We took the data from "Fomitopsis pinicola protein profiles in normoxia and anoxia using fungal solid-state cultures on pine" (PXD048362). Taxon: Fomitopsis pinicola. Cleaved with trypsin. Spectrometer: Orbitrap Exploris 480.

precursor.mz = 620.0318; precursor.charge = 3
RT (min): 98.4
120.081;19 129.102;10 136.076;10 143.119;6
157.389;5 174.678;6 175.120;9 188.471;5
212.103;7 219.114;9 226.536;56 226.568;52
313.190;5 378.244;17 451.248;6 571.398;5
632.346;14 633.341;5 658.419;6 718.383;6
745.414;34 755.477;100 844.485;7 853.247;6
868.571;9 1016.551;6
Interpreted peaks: 120.081 imm F, 175.120 y1+, 219.114 b2+, 378.244 y7++, 571.398 y5+, 658.419 y6+, 755.477 y7+, 868.571 y8+
Putative peptide: FATVSALAASALPSLVLAR - 0.90
Chemical formula: C85H144N22O24; Calculated monoisotopic mass: 1857.0724 Da; Mass error: +0.6 ppm; Backbone bonds with an ion: 6 of 18; Order not shown by the fragments: F1-A2, T3-A11, L15-A18